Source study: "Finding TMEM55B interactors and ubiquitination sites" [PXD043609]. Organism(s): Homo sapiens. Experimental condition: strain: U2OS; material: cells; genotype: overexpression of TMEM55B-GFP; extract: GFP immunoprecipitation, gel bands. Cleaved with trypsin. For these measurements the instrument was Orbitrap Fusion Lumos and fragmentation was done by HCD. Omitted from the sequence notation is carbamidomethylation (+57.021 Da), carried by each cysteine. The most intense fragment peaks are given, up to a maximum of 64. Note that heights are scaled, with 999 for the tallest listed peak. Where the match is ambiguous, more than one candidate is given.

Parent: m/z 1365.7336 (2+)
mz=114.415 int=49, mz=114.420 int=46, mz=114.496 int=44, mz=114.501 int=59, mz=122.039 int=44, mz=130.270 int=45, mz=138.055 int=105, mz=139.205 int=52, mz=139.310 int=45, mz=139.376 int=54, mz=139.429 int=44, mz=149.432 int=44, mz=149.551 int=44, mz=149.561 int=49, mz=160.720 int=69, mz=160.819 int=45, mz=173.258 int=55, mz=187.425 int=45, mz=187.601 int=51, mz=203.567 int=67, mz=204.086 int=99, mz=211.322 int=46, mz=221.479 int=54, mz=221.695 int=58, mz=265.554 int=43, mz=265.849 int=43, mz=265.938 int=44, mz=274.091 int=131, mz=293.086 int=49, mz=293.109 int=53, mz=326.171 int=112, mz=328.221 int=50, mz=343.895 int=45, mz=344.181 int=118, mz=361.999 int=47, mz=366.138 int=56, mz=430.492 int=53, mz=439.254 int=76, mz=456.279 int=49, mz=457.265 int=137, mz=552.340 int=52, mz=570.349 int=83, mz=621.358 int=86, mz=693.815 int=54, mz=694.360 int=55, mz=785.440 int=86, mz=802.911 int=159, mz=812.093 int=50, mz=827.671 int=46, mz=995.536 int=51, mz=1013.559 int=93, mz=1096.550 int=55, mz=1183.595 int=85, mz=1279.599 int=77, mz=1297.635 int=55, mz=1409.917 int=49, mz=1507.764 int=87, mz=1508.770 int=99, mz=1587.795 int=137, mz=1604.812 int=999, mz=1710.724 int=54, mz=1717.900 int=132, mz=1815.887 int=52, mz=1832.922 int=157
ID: LETLLQSIDLPPLNSANNAQYFLR
Posterior probability: 90%
Molecular formula: C123H196N32O38
Mass error: +5.1 ppm
Bond coverage: 11 of 23
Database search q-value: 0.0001
Protein's organism: Homo sapiens
Residues whose order the peaks leave open: L1-T3, Q6-S7, P12-L13, A16-R24
Marked peaks:
b3-H2O+ 326.171
int TLL 328.221
b3+ 344.181
b4-H2O+ 439.254
int TLLQ 456.279
b4+ 457.265
b5-H2O+ 552.340
b5+ 570.349
b7+ 785.440
y14++ 802.911
b9-H2O+ 995.536
b9+ 1013.559
y9+ 1096.550
y10+ 1183.595
y11+ 1297.635
y13+ 1507.764
y13+ isotope 1508.770
y14-NH3+ 1587.795
y14+ 1604.812
y15+ 1717.900
y16-NH3+ 1815.887
y16+ 1832.922